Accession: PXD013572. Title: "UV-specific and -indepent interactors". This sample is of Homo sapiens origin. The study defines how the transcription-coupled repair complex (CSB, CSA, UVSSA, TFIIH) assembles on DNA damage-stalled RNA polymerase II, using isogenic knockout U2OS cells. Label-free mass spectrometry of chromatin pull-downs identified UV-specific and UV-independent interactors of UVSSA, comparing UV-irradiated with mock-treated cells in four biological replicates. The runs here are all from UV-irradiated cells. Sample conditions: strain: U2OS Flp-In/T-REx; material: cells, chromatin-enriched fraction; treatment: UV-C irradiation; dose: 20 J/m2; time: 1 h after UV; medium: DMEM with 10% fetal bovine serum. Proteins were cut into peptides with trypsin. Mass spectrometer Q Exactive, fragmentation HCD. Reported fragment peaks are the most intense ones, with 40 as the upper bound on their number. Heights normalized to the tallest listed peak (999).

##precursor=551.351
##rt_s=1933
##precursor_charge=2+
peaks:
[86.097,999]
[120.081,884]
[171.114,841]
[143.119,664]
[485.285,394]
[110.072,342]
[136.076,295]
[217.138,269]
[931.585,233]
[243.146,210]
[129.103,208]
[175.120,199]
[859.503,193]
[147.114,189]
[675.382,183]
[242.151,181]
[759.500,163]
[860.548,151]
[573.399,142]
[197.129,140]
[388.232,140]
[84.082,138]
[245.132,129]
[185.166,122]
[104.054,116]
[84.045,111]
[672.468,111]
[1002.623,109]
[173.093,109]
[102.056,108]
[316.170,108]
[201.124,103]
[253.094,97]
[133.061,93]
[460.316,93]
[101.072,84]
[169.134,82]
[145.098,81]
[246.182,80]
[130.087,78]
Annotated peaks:
147.114 y1 +K
246.182 y2 +V
460.316 y4 +TI
573.399 y5 +I
672.468 y6 +V
759.500 y7 +S
860.548 y8 +T
931.585 y9 +A
1002.623 y10 +A
171.114 b2 +VA
242.151 b3 +A
129.103 y1-H2O
130.087 y1-NH3
143.119 a2
145.098 internal AT-CO
173.093 internal AT
84.082 imm(K-NH3)
86.097 imm(L/I)
Candidate sequences:
* VAATSVITIVK 0.99
Modifications: none; Share of listed intensity explained: 51%; Cleavages seen: 9 of 10; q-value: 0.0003; Source protein: Transcription factor MafG (MAFG, O15525); Protein positions: 145-155; Protein's organism: Homo sapiens; Measured neutral mass: 1100.687 Da